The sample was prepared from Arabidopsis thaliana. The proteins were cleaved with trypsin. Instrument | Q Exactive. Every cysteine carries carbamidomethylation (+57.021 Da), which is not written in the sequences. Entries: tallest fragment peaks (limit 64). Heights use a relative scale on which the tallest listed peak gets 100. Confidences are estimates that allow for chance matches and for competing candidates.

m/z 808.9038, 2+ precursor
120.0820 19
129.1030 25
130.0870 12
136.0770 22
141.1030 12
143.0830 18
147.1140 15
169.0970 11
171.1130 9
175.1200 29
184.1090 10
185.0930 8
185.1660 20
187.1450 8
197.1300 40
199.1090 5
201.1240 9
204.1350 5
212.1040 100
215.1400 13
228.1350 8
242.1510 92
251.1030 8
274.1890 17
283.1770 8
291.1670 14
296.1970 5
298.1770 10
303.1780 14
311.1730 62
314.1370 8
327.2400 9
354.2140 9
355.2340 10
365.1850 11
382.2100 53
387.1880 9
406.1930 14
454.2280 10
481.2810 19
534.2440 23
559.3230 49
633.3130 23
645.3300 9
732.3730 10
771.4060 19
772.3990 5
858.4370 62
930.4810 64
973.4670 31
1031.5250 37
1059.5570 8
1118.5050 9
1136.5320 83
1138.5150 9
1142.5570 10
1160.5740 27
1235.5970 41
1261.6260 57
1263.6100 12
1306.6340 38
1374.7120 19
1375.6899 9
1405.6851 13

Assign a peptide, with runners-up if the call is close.
PNVAVYDSPDGVEVR (prob. 0.99)

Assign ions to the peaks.
136.0770 imm Y, 171.1130 int(VA), 175.1200 y1, 184.1090 a2, 185.0930 int(SP), 212.1040 b2, 274.1890 y2, 283.1770 a3, 311.1730 b3, 354.2140 a4, 365.1850 b4-NH3, 382.2100 b4, 481.2810 b5, 559.3230 y5, 771.4060 y7, 858.4370 y8, 973.4670 y9, 1136.5320 y10, 1235.5970 y11, 1306.6340 y12

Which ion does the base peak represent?
m/z 212.1040 is b2: the first 2 residues (PN), charge 1+.